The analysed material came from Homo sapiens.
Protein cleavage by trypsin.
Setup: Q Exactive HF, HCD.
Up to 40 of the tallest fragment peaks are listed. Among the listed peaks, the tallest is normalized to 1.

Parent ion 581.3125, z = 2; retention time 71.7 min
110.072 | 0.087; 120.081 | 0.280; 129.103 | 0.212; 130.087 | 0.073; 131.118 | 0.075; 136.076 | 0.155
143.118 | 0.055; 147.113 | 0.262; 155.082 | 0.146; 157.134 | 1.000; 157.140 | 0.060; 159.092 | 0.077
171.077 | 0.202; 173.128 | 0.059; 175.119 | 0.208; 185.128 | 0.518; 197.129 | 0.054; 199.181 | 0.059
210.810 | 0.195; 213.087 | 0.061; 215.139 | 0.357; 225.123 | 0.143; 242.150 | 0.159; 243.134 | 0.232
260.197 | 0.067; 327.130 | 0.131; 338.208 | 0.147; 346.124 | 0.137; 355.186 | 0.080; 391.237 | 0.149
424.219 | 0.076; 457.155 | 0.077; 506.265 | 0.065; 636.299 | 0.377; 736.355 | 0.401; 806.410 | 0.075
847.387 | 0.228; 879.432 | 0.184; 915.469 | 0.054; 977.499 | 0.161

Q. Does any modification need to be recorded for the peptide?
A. No, there is none to report.

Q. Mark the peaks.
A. 147.113: y1 +K, 260.197: y2 +L, 391.237: y3 +M, 506.265: y4 +D, 736.355: y6 +TE, 977.499: y8 +LQ, 185.128: b2 +AI, 129.103: y1-H2O, 130.087: y1-NH3, 847.387: y7-NH3, 157.134: a2, 242.150: int LQ, 346.124: int TED

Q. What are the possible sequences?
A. AILQTEDMLK - confident, 99%

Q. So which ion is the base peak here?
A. m/z: 157.134 | Ion: a2 | Description: the first 2 residues (AI), charge 1+, minus CO

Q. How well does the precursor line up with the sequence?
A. Theoretical m/z 581.3128; mass error -0.6 ppm.

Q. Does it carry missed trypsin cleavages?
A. Zero missed sites.